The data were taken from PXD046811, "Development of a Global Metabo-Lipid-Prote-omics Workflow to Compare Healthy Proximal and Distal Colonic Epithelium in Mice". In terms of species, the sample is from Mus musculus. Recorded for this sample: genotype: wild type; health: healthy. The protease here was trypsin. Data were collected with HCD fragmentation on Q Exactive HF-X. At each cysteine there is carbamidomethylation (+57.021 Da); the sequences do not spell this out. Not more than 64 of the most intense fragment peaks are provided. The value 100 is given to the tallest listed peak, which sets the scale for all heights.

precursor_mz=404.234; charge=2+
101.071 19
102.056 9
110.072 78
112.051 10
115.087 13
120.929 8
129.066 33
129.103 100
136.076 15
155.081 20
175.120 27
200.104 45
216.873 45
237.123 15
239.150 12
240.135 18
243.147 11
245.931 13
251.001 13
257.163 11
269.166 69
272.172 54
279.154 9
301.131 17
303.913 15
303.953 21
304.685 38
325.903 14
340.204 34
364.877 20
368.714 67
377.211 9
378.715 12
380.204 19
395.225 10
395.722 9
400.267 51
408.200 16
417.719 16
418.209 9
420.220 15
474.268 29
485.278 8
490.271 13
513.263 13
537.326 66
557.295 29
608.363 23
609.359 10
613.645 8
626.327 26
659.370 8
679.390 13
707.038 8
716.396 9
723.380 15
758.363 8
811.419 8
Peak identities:
* 101.071 = a2
* 110.072 = imm H
* 129.066 = b2
* 175.120 = y1
* 200.104 = b3
* 269.166 = y4²⁺
* 272.172 = y2
* 304.685 = y5²⁺
* 340.204 = y6²⁺
* 368.714 = y7²⁺
* 380.204 = a5
* 395.225 = precursor-H2O²⁺
* 395.722 = precursor-NH3²⁺
* 400.267 = y3
* 408.200 = b5
* 537.326 = y4
* 608.363 = y5
Possible sequences: {"AGAAHKPR": "99%"}
Modifications: none | Formula: C34H58N14O9 | Matched intensity: 49% | Backbone bonds with an ion: 7 of 7 | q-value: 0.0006 | Measured neutral mass: 806.453 Da | Cleavage: one end was not made by the enzyme | Stretches of unproven order: none